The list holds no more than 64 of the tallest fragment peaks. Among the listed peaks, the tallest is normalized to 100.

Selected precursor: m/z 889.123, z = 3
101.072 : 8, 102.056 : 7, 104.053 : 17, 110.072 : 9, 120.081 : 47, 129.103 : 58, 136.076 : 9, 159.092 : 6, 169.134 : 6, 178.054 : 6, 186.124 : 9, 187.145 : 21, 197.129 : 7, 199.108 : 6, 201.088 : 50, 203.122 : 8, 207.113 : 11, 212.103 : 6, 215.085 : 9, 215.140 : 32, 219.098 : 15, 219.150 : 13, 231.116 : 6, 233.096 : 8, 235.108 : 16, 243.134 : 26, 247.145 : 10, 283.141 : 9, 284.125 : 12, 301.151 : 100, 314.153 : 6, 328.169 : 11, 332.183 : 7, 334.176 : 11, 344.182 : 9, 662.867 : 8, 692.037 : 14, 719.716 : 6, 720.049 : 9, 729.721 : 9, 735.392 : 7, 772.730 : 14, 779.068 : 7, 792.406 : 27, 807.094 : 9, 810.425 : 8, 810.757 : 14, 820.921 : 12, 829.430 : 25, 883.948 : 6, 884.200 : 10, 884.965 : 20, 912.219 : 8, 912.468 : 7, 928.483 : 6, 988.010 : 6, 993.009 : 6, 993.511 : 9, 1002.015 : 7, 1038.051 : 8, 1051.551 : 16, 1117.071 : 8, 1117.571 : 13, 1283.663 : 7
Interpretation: KGDPNSTIIRELGSDGKSFVMTLEA
How sure: 99%
Alternatives: nothing close
Modifications: none
Chemical formula: C114H189N31O40S
Calculated monoisotopic mass: 2664.3429 Da
Matched intensity: 67%
Neutral mass: 2664.347 Da
Stretches of unproven order: K1-G2, P4-L12, G13-D15, E24-A25
What each peak is: 102.056 [imm E], 104.053 [imm M], 120.081 [imm F], 186.124 [b(2)], 187.145 [TI-CO internal], 197.129 [TI-H2O internal], 201.088 [y(2)-H2O], 203.122 [VM-CO internal], 207.113 [SF-CO internal], 212.103 [PN internal], 215.085 [MT-H2O internal], 215.140 [TI internal], 219.098 [y(2)], 219.150 [FV-CO internal], 231.116 [VM internal], 233.096 [MT internal], 235.108 [SF internal], 243.134 [EL internal], 247.145 [FV internal], 283.141 [b(3)-H2O], 284.125 [b(3)-NH3], 301.151 [b(3)], 332.183 [y(3)], 334.176 [SFV internal], 344.182 [TLE internal], 662.867 [b(12)++], 792.406 [b(15)++], 820.921 [b(16)++], 884.965 [b(17)++], 928.483 [b(18)++], 993.009 [b(19)-H2O++], 993.511 [b(19)-NH3++], 1002.015 [b(19)++], 1051.551 [b(20)++], 1117.071 [b(21)++], 1117.571 [b(21)++ isotope]

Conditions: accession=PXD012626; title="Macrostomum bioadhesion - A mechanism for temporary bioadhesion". This sample is of Macrostomum lignano origin. Experimental condition: strain: DV1; material: tail tissue; extract: deglycosylated. Digestion: Lys-N. Fragmentation by HCD; spectra measured on Q Exactive.